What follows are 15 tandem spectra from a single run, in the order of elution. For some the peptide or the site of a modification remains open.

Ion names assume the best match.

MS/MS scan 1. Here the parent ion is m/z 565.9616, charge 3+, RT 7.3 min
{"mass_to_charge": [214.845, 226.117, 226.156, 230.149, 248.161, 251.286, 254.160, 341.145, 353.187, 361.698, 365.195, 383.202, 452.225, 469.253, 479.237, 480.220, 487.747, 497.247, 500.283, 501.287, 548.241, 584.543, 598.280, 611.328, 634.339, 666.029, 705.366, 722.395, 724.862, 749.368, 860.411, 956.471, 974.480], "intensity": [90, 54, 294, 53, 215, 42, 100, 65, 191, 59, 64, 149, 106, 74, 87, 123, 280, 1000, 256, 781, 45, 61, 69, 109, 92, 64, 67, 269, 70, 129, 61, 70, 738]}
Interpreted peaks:
y2 +TK	248.161
y5 +GK[+72.0211]E	634.339
y6 +D	749.368
y8 +PQ	974.480
y8 2+	487.747
b2 +RP	254.160
b3 +E	383.202
b4 +N	497.247
b6 +PK	722.395
b6 2+	361.698
b12 2+	724.862
y2-H2O	230.149
y7-NH3	860.411
y8-H2O	956.471
b3-H2O	365.195
b4-H2O	479.237
b4-NH3	480.220
b6-NH3	705.366
b6-NH3 2+	353.187
a4	469.253
int(PQ)	226.117
int(PK)	226.156
int(PEN)	341.145
int(PQDGK[+72.0211])	598.280
Top hit: RPENPKPQDGK[+72.0211]ETK
Confidence in the match: 75%
Could also be: none in contention
Neutral mass: 1694.863 Da

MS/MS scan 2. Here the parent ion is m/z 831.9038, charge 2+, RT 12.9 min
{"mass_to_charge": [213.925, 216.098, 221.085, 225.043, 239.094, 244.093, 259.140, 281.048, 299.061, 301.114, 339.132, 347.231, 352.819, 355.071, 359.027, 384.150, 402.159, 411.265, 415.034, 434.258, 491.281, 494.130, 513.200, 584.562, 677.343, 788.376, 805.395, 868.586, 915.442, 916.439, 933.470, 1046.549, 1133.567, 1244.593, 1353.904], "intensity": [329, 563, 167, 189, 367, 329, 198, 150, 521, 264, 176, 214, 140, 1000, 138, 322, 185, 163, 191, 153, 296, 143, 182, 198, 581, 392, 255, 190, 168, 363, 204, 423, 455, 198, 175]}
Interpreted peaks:
y2 +K[+72.0211]K	347.231
y3 +S	434.258
y4 +G	491.281
y6 +GE	677.343
y7 +Q	805.395
y8 +Q	933.470
y9 +L	1046.549
y10 +S	1133.567
b3 +TGG	216.098
b5 +AD	402.159
y7-NH3	788.376
y8-H2O	915.442
y8-NH3	916.439
y11-NH3	1244.593
b5-H2O	384.150
b6-NH3	513.200
int(DQ)	244.093
int(GGAD)	301.114
Top hit: TGGADQSLQQGEGSK[+72.0211]K
Confidence in the match: 85%
Could also be: none in contention
Neutral mass: 1661.793 Da

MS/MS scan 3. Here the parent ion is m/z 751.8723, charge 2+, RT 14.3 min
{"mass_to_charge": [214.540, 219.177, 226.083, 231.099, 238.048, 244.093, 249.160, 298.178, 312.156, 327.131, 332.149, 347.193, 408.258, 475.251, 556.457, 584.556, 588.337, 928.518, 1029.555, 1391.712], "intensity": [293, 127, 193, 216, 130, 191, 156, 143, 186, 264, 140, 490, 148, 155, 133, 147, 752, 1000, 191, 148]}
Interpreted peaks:
y5	588.337
y9	928.518
y10 +T	1029.555
b2 +EN	244.093
b2-H2O	226.083
b3-H2O	327.131
int(TE)	231.099
int(PK[+72.0211])	298.178
Top hit: ENTETPAATPK[+72.0211]SGK
Confidence in the match: 35%
Could also be: none in contention
Neutral mass: 1501.730 Da

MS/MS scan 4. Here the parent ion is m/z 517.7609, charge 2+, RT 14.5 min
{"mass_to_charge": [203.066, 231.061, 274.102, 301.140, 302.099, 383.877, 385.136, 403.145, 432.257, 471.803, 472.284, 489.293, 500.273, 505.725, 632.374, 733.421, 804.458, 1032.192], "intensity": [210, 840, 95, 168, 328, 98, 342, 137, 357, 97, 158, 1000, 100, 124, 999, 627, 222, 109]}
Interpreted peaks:
y3 +GK[+72.0211]R	432.257
y5 +LS	632.374
y6 +T	733.421
y7 +A	804.458
b2 +DD	231.061
b3 +A	302.099
b4 +T	403.145
b4-H2O	385.136
a2	203.066
a3	274.102
Top hit: DDATLSGK[+72.0211]R
Confidence in the match: 75%
Could also be: none in contention
Neutral mass: 1033.507 Da

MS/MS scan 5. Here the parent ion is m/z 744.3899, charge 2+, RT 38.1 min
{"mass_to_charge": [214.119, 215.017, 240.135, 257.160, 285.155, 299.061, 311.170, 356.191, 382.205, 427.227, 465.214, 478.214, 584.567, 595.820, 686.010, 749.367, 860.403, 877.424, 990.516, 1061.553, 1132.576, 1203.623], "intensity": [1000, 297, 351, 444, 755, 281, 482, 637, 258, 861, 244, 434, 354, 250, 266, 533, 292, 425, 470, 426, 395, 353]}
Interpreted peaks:
y4	478.214
y6 +AK[+72.0211]	749.367
y7 +Q	877.424
y8 +L	990.516
y9 +A	1061.553
y10 +A	1132.576
y11 +A	1203.623
b3 +AAA	214.119
b4 +A	285.155
b5 +A	356.191
b6 +A	427.227
y7-NH3	860.403
a4	257.160
Top hit: AAAAAAALQAK[+72.0211]SDEK
Confidence in the match: 75%
Could also be: none in contention
Neutral mass: 1486.765 Da

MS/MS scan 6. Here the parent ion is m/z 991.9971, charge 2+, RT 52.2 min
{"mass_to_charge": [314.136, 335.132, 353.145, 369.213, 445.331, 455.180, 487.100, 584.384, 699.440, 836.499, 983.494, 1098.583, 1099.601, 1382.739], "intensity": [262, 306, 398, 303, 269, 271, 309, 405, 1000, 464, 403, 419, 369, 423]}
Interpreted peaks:
y6	699.440
y7 +H	836.499
y9 +FD	1098.583
y13	1382.739
b4-H2O	353.145
p-NH3 2+	983.494
int(PSE)	314.136
int(PAK[+72.0211])	369.213
Top hit: GPSEETGGAVFDHPAK[+72.0211]IAK
Confidence in the match: 35%
Could also be: none in contention
Neutral mass: 1981.980 Da

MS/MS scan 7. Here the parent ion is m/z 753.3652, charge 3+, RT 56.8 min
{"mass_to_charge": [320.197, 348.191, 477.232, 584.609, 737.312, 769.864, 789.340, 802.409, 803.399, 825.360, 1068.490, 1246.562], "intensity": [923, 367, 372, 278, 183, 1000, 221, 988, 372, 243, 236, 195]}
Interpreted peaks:
y8	802.409
y10 +HE	1068.490
y15 2+	769.864
b2 +K[+72.0211]F	348.191
b3 +E	477.232
b15-NH3 2+	825.360
a2	320.197
Top hit: K[+72.0211]FEIEPQSSAHEPGGSLSER selected as M+1
Confidence in the match: 40%
Could also be: none in contention
Neutral mass: 2257.074 Da (M+1 peak)

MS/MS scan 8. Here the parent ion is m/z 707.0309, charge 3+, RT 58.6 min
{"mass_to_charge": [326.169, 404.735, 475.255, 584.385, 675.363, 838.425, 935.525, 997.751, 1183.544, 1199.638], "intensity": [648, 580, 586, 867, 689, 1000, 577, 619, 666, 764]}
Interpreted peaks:
y4	475.255
y5 +K[+72.0211]	675.363
y6 +Y	838.425
y9 +TDE	1183.544
b9	935.525
int(PEV)	326.169
Top hit: SPSKPLPEVTDEYK[+72.0211]NDVK selected as M+1
Confidence in the match: 40%
Could also be: none in contention
Neutral mass: 2118.071 Da (M+1 peak)

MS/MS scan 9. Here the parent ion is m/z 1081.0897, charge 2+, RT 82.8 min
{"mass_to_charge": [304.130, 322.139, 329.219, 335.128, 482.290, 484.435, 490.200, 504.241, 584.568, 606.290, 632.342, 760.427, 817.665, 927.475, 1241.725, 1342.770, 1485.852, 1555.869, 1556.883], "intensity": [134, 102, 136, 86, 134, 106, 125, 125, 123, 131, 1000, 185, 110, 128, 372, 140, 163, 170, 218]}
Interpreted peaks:
y6	632.342
y7 +K	760.427
y11	1241.725
y12 +T	1342.770
y15 +AAA	1555.869
b3 +SSF	322.139
b6 +ANV	606.290
b3-H2O	304.130
b5-NH3	490.200
int(K[+72.0211]K)	329.219
y15 iso1	1556.883
Top hit: SSFANVAAATPAIK[+72.0211]KPPSGFK
Confidence in the match: 35%
Could also be: none in contention
Neutral mass: 2160.165 Da

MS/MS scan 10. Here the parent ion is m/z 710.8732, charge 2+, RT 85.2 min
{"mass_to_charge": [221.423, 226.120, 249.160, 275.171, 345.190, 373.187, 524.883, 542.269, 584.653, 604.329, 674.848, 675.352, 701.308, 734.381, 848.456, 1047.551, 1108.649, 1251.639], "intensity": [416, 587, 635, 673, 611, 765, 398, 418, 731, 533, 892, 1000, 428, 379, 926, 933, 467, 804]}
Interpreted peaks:
y3 +GAK	275.171
y5 +K[+72.0211]E	604.329
y7 +ML	848.456
y9 +AQ	1047.551
y11 +GF	1251.639
y12 2+ +P	674.848
b3 +APG	226.120
b4 +F	373.187
a4	345.190
y12 2+ iso1	675.352
Top hit: APGFAQMLK[+72.0211]EGAK selected as M+1
Confidence in the match: 85%
Could also be: none in contention
Neutral mass: 1419.732 Da (M+1 peak)

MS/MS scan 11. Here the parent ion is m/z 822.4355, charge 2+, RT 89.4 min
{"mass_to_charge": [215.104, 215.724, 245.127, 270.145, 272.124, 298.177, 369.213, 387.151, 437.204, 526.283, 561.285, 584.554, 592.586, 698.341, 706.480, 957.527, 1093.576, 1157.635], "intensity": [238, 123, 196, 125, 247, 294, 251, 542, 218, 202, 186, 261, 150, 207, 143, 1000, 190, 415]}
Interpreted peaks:
y5	561.285
y8 +PK[+72.0211]V	957.527
y10 +SL	1157.635
b3 +GDV	272.124
b4 +D	387.151
int(DV)	215.104
int(PK[+72.0211])	298.177
int(PK[+72.0211]VE)	526.283
Top hit: GDVDVSLPK[+72.0211]VEGDLK selected as M+1
Confidence in the match: 40%
Could also be: none in contention
Neutral mass: 1642.856 Da (M+1 peak)

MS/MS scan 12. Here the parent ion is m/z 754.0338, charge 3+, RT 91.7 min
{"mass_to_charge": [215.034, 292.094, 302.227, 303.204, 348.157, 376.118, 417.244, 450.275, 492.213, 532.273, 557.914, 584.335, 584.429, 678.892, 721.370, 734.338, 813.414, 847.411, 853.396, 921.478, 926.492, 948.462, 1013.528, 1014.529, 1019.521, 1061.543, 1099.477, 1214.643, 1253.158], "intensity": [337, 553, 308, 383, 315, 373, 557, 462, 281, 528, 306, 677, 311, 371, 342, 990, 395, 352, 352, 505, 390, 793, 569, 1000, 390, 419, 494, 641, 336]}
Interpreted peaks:
y3 +LER	417.244
y4 +D	532.273
y6 +SD	734.338
y7 +L	847.411
y8 +T	948.462
y9 +L	1061.543
b3 +MDE	376.118
b9	1099.477
Top hit: MDEISDHAK[+72.0211]VLTLSDDLER selected as M+1
Confidence in the match: 40%
Could also be: none in contention
Neutral mass: 2259.080 Da (M+1 peak)

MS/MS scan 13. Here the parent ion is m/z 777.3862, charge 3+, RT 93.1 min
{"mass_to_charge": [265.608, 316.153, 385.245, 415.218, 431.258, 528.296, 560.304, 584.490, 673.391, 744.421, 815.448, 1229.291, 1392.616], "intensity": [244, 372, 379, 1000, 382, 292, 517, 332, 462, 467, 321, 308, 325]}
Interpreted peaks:
y4	431.258
y5 +E	560.304
y6 +L	673.391
y7 +A	744.421
y8 +A	815.448
b3 +VDK[+72.0211]	415.218
b4 +I	528.296
Top hit: VDK[+72.0211]IEELDQENEAALENGIK selected as M+1
Confidence in the match: 40%
Could also be: none in contention
Neutral mass: 2329.137 Da (M+1 peak)

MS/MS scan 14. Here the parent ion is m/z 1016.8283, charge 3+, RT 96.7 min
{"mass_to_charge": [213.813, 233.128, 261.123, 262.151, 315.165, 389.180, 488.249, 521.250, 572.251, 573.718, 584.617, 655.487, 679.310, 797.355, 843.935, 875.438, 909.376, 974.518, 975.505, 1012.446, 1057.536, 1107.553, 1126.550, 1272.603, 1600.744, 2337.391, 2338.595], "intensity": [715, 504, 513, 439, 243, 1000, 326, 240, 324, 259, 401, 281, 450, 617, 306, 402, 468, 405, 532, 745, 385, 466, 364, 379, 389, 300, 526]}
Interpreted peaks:
y2 +SR	262.151
y4 +MQ	521.250
y6 +FE	797.355
y8 +SQ	1012.446
y10 +FL	1272.603
b6	679.310
b8 +PV	875.438
b9 +V	974.518
b10-H2O	1057.536
int(PC[+57.0215]NK[+72.0211])	572.251
Top hit: ELHGQNPVVTPC[+57.0215]NK[+72.0211]QFLSQFEMQSR selected as M+2
Confidence in the match: 40%
Could also be: none in contention
Neutral mass: 3047.463 Da (M+2 peak)

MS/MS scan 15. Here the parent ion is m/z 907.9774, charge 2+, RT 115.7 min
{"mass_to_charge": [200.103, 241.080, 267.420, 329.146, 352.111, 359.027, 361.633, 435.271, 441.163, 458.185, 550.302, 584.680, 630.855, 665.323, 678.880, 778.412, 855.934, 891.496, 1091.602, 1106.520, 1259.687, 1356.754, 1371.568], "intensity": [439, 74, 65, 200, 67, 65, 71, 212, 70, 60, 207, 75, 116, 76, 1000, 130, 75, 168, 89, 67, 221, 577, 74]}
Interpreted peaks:
y3 +LFR	435.271
y4 +D	550.302
y5 +D	665.323
y6 +L	778.412
y7 +L	891.496
y8 +K[+72.0211]	1091.602
y10 +PA	1259.687
y11 +P	1356.754
y11 2+	678.880
b2 +AQ	200.103
b3 +E	329.146
b4 +E	458.185
b4-NH3	441.163
Top hit: AQEEPPAK[+72.0211]LLDDLFR selected as M+1
Confidence in the match: 90%
Could also be: none in contention
Neutral mass: 1813.940 Da (M+1 peak)

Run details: The sample was obtained from Homo sapiens. HepG2 cell lysates were digested in solution with trypsin. Peptides were enriched with pan anti-Kla or pan anti-Kac antibody beads in NETN buffer, eluted with 0.1% TFA, and analysed label-free on a Q Exactive HF. The sample: strain: HepG2; material: cells; health: hepatoblastoma; genotype: SIRT1 knockout; extract: lysine lactylation peptide enrichment (pan anti-Kla). Proteins were subjected to digestion with trypsin. MS/MS on Q Exactive HF, fragmentation by HCD.